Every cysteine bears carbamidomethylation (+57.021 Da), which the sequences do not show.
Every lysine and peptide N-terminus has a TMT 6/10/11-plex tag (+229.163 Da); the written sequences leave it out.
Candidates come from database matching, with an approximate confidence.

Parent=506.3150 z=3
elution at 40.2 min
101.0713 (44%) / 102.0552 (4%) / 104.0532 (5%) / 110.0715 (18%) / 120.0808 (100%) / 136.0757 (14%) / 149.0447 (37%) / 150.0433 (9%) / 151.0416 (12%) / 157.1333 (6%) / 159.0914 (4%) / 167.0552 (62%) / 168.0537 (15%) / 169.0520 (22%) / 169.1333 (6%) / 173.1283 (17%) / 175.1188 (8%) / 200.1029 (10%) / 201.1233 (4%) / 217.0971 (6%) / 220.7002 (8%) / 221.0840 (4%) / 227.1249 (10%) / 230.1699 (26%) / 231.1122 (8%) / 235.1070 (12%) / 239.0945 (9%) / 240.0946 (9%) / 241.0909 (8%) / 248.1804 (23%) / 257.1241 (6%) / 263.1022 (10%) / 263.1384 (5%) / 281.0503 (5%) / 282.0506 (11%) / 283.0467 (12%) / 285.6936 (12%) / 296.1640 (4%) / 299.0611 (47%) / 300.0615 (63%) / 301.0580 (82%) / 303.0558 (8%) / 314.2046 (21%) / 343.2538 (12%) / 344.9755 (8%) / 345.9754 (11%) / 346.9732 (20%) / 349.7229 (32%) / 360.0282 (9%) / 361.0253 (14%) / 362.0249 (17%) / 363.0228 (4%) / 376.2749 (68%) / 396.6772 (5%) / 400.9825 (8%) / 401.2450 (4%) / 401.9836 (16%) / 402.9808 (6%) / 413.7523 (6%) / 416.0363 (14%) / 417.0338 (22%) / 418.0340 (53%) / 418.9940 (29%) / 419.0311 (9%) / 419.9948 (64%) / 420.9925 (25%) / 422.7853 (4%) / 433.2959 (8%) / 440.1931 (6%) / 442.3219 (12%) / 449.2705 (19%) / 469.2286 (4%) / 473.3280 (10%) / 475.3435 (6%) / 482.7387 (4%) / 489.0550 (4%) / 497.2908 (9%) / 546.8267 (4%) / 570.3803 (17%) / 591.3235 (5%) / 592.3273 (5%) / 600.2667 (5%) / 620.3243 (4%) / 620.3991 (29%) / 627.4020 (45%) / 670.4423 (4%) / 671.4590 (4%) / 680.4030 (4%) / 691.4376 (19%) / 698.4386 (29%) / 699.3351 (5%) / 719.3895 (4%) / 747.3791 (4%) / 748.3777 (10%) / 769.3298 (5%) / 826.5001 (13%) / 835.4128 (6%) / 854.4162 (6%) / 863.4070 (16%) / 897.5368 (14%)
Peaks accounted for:
101.07,immonium Q
104.05,immonium M
230.17,cleaved tag
343.25,b1
376.27,y1
442.32,b2
570.38,b3
620.40,y3
627.40,b4
670.44,a5
691.44,y4
698.44,b5
826.50,b6
897.54,b7
Peptide: IVQGAQALMK - 0.99
Formula: C62[13C]8H123N15[15N]2O17S
Calculated mass: 1515.9213 Da
Intensity explained: 21%
Backbone bonds with an ion: 8 of 9

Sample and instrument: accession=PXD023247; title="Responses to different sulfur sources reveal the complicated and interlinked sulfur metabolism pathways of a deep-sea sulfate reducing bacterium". Derived from Oceanidesulfovibrio marinus. Recorded for this sample: run type: fraction series; strain: CS1; material: cells. Proteolysis was carried out with trypsin. The spectra come from Q Exactive Plus, and fragmentation was by HCD.